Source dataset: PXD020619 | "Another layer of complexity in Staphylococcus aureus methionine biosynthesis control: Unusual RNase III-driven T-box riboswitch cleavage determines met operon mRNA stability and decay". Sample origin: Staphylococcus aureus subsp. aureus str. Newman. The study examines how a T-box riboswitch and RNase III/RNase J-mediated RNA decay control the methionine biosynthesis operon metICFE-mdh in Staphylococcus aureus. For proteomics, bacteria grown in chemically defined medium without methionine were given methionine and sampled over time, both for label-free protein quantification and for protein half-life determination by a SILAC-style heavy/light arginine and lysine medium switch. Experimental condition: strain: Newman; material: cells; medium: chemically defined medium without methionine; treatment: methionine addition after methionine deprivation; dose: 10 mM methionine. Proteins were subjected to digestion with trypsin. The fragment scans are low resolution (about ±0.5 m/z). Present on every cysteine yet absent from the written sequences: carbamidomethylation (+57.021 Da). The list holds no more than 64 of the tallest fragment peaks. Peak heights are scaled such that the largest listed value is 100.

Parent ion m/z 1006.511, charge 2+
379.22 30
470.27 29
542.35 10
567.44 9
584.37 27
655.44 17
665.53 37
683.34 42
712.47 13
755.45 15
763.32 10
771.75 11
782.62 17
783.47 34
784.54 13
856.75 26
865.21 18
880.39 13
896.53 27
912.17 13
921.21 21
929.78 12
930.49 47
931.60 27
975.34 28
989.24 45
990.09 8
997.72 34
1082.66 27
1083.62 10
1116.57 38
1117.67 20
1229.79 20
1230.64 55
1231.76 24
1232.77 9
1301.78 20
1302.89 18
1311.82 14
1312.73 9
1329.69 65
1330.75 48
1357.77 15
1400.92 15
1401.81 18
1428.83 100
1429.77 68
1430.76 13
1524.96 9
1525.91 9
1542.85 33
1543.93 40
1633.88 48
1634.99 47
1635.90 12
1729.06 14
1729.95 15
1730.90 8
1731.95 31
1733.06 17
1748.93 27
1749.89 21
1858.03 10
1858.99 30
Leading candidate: R[+10.0083]PDYIGAFWNVVNWEK[+8.0142] - almost certain
Mods: a heavy SILAC label on R1 and a heavy SILAC label on K16
Calculated mass: 2011.0071 Da
Intensity explained: 69%
Protein match: Superoxide dismutase [Mn/Fe] 1 (sodA, P0A0J1)
Position in protein: 175-190
Measured neutral mass: 2011.007 Da
Order not fixed by the main ion series: R1-P2
Peaks accounted for: 379.22 [b3], 470.27 [y3], 542.35 [b4], 584.37 [y4], 655.44 [b5], 665.53 [b11^2], 683.34 [y5], 712.47 [b6], 755.45 [a7], 782.62 [y6], 783.47 [b7], 784.54 [b7 iso1], 865.21 [b14^2], 896.53 [y7], 930.49 [b8], 931.60 [b8 iso1], 997.72 [precursor-H2O^2], 1082.66 [y8], 1083.62 [y8 iso1], 1116.57 [b9], 1117.67 [b9 iso1], 1229.79 [y9], 1230.64 [b10], 1231.76 [b10 iso1], 1329.69 [b11], 1330.75 [b11 iso1], 1357.77 [y11], 1428.83 [b12], 1429.77 [b12 iso1], 1542.85 [b13], 1633.88 [y13], 1634.99 [y13 iso1], 1748.93 [y14], 1749.89 [y14 iso1], 1858.03 [b15]